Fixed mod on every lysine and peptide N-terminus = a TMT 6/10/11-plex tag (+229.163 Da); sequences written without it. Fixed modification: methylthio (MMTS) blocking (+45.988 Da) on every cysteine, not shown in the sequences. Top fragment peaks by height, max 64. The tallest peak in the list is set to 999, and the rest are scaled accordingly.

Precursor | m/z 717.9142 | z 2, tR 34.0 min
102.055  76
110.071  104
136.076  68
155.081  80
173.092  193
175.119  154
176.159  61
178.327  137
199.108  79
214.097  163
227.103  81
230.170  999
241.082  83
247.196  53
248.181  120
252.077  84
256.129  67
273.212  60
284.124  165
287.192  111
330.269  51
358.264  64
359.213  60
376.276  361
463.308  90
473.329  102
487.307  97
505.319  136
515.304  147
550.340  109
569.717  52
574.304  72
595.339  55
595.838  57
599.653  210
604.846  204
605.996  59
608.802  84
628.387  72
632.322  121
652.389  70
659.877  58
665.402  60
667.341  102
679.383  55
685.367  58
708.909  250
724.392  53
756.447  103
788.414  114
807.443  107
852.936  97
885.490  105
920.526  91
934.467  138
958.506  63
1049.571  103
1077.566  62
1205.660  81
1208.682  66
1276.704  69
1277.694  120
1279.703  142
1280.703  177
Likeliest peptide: GVELQESSK (confidence 99%)
Molecular formula: C56[13C]8H109N13[15N]2O21
Calculated mass: 1433.8132 Da
Bonds covered: 8 of 8
Source protein: Titin (Ttn, A2ASS6)
Position in protein: 34200-34208
Taxon: Mus musculus
Cleavage: one end was not made by the enzyme
Stretches of unproven order: none
Fragment ions:
102.06 → imm. E
230.17 → whole tag
287.19 → b1
358.26 → a2
376.28 → y1
463.31 → y2
487.31 → a3
515.30 → b3
550.34 → y3
628.39 → b4
679.38 → y4
708.91 → p-H2O(2+)
756.45 → b5
807.44 → y5
885.49 → b6
920.53 → y6
1049.57 → y7

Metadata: The sample was obtained from Mus musculus. The sample: strain: C57BL/6J; material: quadriceps muscle; extract: TiO2 phosphopeptide enrichment (acetyl-lysine flow-through); sex: male; mixed groups: young, aged, aged + Corylin, pooled reference. The proteins had been digested by trypsin. The experiment used Orbitrap Fusion Lumos as its mass spectrometer.